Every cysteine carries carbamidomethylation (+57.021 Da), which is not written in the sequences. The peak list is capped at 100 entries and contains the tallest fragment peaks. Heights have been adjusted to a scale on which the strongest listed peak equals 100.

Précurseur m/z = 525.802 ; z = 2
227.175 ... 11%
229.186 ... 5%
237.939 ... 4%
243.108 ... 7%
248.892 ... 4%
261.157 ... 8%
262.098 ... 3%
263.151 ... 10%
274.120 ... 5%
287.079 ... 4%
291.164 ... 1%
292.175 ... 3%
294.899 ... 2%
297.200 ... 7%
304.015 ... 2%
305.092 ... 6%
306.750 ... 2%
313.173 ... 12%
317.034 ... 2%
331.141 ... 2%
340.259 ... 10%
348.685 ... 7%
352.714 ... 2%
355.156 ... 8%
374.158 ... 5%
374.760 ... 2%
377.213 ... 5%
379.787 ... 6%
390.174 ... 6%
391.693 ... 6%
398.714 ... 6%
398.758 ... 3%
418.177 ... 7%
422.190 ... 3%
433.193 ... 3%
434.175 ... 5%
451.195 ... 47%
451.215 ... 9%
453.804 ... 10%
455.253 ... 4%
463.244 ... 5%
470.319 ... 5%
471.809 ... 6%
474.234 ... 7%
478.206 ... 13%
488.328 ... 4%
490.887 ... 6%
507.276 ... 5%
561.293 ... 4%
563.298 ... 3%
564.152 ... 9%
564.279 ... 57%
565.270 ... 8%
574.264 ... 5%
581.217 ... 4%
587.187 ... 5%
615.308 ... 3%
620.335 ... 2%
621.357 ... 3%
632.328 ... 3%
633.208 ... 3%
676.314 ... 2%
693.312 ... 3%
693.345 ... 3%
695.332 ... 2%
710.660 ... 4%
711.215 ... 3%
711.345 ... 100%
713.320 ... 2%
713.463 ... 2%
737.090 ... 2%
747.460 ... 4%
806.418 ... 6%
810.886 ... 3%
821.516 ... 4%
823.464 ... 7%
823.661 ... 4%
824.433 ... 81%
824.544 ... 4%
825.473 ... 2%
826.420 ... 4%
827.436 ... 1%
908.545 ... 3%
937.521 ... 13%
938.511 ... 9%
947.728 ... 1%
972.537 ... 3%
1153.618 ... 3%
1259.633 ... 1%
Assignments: 711.345 is y6 | 824.433 is y7 | 564.279 is y5 | 451.195 is y4 | 937.521 is y8 | 227.175 is b2 | 340.259 is b3 | 261.157 is internal LF | 418.177 is internal ICGS | 806.418 is y7-H2O | 305.092 is internal CGS | 274.120 is internal IC | 434.175 is y4-NH3 | 287.079 is internal CGS-H2O | 693.345 is y6-H2O | 331.141 is internal ICG | 291.164 is y3
Peptide candidates:
- LLLFICGSK [0.99]
Formula: C49H83N11O12S | Monoisotopic mass: 1049.5943 Da | Cleavages seen: 6 of 8 | Species: Homo sapiens | Observed mass: 1049.589 Da | Order not fixed by the main ion series: G7-K9

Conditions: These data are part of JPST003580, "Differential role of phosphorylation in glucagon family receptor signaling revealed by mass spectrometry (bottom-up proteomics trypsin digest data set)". The material is from Homo sapiens. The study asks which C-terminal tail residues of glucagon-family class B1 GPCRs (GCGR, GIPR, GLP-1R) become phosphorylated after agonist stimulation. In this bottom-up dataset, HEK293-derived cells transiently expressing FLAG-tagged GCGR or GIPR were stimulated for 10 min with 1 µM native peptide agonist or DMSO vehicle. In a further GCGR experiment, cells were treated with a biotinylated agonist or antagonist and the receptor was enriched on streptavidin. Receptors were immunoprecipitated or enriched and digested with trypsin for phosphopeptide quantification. Experimental condition: strain: FreeStyle 293-F; material: cells; treatment: vehicle (DMSO); time: 10 min. Proteolytic enzyme: trypsin.